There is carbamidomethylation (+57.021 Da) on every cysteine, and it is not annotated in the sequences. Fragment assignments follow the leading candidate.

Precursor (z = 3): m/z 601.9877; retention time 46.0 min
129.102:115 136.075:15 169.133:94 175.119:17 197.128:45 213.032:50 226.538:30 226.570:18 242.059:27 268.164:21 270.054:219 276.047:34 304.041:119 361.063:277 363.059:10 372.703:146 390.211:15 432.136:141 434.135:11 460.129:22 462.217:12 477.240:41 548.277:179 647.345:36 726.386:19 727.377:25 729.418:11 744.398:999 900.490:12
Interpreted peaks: [(462.217, "y4"), (729.418, "b6"), (129.102, "y1-H2O"), (136.075, "Y immonium")]
Top hit: YNKPLIVTENGIADEK
ID confidence: 0.60

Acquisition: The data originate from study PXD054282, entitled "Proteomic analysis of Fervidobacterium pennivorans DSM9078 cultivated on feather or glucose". The specimen is from Fervidobacterium pennivorans DSM 9078. Conditions of this sample: strain: DSM 9078; genome: CP003260. The sample was digested using trypsin. Run on Orbitrap Exploris 480.